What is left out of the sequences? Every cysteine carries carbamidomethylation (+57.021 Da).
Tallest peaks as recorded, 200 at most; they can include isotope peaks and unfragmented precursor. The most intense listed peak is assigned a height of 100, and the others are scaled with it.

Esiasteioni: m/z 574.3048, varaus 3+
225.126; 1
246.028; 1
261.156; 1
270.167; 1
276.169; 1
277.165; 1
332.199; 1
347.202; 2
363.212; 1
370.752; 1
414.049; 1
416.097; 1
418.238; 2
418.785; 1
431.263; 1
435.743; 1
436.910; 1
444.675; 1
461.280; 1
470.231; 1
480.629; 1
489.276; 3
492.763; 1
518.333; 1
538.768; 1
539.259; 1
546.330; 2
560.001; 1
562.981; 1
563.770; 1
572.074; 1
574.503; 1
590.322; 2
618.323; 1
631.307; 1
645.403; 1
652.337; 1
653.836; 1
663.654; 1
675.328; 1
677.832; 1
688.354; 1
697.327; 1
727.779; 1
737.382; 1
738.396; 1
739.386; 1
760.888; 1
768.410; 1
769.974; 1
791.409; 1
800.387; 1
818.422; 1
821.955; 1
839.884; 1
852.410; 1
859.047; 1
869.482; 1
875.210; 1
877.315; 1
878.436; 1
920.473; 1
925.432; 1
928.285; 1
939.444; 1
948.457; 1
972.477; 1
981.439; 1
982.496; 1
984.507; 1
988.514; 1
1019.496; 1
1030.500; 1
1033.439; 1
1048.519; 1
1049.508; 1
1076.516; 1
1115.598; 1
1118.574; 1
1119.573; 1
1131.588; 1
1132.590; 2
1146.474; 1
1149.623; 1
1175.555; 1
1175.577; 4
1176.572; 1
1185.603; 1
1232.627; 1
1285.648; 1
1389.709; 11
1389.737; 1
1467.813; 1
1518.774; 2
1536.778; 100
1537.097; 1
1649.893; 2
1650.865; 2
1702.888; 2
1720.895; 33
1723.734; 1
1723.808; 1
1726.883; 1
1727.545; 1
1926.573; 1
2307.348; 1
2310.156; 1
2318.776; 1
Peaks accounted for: y(2) +TR at 276.169, y(3) +A at 347.202, y(4) +A at 418.238, y(5) +A at 489.276, y(6) +T at 590.322, y(7) +F at 737.382, y(8) +D at 852.410, y(9) +S at 939.444, y(9)++ at 470.231, y(10) +H at 1076.516, y(10)++ at 538.768, y(11) +V at 1175.577, y(12) +K(+86.04) at 1389.709, y(13) +F at 1536.778, b(3) +AIF at 332.199, b(4) +K(+86.04) at 546.330, b(5) +V at 645.403, b(7) +HS at 869.482, b(8) +D at 984.507, b(8)++ at 492.763, b(9) +F at 1131.588, b(10) +T at 1232.627, b(11)++ +A at 652.337, y(13)-H2O at 1518.774, b(11)-H2O at 1285.648, a(4) at 518.333, p at 1720.895, y(11) isotope at 1176.572
Potential peptides:
- AIFK(+86.04)VHSDFTAAATR - 90%
Modified residues: hydroxyisobutyrylation on K4
Monoisotopic mass: 1719.8944 Da
Precursor error: -1.1 ppm
Backbone bonds with an ion: 12 of 14
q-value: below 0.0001
From protein: Clustered mitochondria protein homolog (Cluh, Q5SW19)
Position in protein: 381-395
Species: Mus musculus
Precursor neutral mass: 1719.893 Da

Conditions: Sample: Mus musculus. Sample conditions: material: kidney. Peptides were generated by digestion with trypsin. Analysis was carried out on timsTOF Pro. The software merged each recognised isotope cluster into one peak at charge 1.